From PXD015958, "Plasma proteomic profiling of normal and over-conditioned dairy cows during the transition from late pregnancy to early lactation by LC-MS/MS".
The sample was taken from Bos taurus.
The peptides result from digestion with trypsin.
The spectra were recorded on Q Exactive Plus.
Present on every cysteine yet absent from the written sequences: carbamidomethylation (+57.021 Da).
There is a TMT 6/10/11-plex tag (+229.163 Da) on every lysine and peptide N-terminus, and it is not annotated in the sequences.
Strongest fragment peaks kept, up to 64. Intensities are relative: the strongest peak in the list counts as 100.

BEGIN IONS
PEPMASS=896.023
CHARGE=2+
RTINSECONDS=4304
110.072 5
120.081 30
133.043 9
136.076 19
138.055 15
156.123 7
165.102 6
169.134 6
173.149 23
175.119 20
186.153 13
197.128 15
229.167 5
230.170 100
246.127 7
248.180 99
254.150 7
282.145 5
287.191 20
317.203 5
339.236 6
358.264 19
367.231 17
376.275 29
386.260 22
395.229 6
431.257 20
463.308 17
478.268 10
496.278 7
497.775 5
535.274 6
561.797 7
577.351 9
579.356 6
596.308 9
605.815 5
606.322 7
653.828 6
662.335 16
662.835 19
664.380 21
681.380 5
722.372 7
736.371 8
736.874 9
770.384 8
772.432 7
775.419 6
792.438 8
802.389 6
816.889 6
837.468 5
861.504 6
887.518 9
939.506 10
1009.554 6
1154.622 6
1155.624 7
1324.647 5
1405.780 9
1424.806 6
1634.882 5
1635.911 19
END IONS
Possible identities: {"GVPVTVTAGVSMSK": "very strong"}
Modifications: only the fixed ones
Molecular formula: C73[13C]8H141N17[15N]2O23S
Calculated mass: 1790.0378 Da
Explained intensity: 29%
Ion assignments: cleaved tag at 230.170; b1 at 287.191; a2 at 358.264; y1 at 376.275; b2 at 386.260; y2 at 463.308; y8-H2O²⁺ at 496.278; y4 at 681.380; y6 at 837.468; prec-NH3²⁺ at 887.518; y8 at 1009.554; y12 at 1405.780